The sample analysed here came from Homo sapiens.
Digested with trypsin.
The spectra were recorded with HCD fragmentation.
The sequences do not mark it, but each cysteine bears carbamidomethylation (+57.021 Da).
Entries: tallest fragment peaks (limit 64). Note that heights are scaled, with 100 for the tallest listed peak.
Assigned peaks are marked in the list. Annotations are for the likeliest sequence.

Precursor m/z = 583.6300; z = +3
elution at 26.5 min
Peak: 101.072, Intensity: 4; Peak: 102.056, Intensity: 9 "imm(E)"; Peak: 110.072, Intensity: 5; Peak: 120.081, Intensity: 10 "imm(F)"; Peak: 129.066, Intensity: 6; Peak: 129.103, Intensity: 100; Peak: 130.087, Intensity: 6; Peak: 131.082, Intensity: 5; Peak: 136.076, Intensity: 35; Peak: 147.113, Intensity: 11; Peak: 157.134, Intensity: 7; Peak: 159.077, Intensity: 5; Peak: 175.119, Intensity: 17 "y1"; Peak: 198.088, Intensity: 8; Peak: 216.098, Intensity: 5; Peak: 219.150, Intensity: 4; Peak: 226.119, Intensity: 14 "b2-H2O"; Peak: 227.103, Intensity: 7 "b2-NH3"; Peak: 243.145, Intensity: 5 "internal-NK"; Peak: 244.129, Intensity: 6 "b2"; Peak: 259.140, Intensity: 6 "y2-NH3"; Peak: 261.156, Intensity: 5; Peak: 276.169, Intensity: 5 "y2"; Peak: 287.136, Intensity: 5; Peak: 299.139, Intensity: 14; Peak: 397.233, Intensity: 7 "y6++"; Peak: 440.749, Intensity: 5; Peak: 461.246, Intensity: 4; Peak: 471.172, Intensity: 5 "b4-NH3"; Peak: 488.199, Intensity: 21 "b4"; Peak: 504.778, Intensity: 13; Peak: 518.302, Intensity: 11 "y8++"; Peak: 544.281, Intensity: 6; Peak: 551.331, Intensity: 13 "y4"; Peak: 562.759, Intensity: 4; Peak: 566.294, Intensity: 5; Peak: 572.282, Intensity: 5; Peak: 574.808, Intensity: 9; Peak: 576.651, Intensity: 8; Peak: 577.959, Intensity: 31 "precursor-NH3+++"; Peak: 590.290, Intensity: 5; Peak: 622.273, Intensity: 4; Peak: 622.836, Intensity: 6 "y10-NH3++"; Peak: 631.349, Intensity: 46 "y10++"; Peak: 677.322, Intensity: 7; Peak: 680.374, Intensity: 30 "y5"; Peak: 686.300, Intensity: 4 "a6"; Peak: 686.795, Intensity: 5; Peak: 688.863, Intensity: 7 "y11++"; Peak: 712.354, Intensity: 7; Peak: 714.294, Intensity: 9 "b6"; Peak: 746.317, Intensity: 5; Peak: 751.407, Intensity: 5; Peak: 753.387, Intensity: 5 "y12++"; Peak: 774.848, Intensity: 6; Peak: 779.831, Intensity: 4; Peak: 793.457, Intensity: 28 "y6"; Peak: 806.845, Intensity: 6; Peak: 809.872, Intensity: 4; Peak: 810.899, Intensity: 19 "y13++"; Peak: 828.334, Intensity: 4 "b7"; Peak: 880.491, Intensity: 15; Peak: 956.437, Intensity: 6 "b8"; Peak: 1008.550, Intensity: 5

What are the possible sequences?
KDEDPENKIEFKTR - 99%

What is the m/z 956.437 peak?
You are looking at b8 at m/z 956.437, which corresponds to the first 8 residues (KDEDPENK), charge 1+.

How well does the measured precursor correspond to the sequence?
theoretical_mz=583.6320; error=-3.4 ppm.

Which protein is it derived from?
Protein Red (IK, Q13123), residues 198 to 211.

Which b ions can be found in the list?
b2, b4, b6, b7 and b8.